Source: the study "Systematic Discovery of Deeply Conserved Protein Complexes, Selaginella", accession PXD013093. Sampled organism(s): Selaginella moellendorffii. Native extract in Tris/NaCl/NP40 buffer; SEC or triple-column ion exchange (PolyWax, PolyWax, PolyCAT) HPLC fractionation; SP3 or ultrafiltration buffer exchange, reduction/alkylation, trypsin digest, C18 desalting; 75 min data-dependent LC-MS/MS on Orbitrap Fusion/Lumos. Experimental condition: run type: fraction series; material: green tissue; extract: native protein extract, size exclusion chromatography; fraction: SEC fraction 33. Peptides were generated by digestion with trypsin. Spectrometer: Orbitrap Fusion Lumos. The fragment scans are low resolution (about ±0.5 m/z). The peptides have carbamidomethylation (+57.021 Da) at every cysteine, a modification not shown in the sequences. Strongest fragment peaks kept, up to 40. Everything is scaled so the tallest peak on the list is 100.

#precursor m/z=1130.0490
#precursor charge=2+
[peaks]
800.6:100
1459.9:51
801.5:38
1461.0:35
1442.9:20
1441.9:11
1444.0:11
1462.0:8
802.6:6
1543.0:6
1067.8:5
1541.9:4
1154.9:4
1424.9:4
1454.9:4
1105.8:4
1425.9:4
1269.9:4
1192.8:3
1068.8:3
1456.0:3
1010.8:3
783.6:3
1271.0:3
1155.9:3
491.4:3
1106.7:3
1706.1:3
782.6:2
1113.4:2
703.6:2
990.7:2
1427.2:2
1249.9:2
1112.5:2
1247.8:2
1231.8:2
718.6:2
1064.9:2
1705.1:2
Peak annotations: 491.4 -> y4 | 703.6 -> y6 | 800.6 -> y7 | 1010.8 -> y9 | 1067.8 -> y10 | 1154.9 -> y11 | 1269.9 -> y12 | 1454.9 -> y14 | 1541.9 -> y15 | 718.6 -> b6 | 990.7 -> b9 | 1105.8 -> b10 | 1192.8 -> b11 | 1249.9 -> b12 | 1459.9 -> b14 | 782.6 -> y7-H2O | 783.6 -> y7-NH3 | 1231.8 -> b12-H2O | 1441.9 -> b14-H2O | 1442.9 -> b14-NH3 | 801.5 -> y7 isotope | 1068.8 -> y10 isotope | 1106.7 -> b10 isotope | 1155.9 -> y11 isotope | 1271.0 -> y12 isotope | 1444.0 -> b14-NH3 isotope | 1456.0 -> y14 isotope | 1461.0 -> b14 isotope
Call: LVDLNYSGQDSGPIPPDSTQR [99%]
Modifications: none
Molecular formula: C96H151N27O36
Theoretical neutral mass: 2258.0815 Da
Matched intensity: 89%
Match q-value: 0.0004
Observed mass: 2258.083 Da